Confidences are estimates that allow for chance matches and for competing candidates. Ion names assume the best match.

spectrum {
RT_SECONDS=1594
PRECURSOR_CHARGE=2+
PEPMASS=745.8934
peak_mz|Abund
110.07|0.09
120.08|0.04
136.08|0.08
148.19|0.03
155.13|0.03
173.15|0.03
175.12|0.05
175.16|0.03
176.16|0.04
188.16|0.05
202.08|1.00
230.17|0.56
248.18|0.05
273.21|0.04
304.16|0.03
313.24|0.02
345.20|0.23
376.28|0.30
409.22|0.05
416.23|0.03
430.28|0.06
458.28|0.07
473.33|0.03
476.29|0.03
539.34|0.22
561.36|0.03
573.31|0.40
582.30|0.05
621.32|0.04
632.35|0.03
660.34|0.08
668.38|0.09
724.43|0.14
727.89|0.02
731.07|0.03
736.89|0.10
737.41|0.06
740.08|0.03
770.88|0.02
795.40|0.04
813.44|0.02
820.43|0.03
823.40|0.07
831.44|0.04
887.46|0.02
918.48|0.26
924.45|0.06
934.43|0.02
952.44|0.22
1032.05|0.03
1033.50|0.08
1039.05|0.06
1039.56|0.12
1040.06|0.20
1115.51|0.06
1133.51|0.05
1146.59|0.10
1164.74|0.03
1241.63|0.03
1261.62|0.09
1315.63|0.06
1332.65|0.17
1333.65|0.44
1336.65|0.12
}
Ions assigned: y1 = 376.28, y2 = 539.34, y3 = 668.38, y4 = 831.44, y5 = 918.48, y6 = 1033.50, y7 = 1146.59, b1 = 345.20, b2 = 458.28, b3 = 573.31, b4 = 660.34, b5 = 823.40, b6 = 952.44, b7 = 1115.51, y4-H2O = 813.44, b6-H2O = 934.43, a2 = 430.28, a4 = 632.35, a6 = 924.45, precursor-H2O 2+ = 736.89, imm(Y) = 136.08, whole tag = 230.17
Shortlist:
1. (tmt)-DLN(deam)SYEYK(tmt): secure
Mass error: +1.1 ppm
Backbone bonds with an ion: 7 of 7
Protein: Prevent-host-death protein (EU348_00995, A0A411DHI6)
Protein positions: 84-91

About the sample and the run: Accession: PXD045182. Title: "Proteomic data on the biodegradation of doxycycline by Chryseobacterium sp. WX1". This one is from Chryseobacterium sp. P567. The sample: strain: WX1; material: cells; time: 24 h; medium: doxycycline degradation medium. Cleaved with trypsin. MS/MS on Orbitrap Exploris 480, fragmentation by HCD.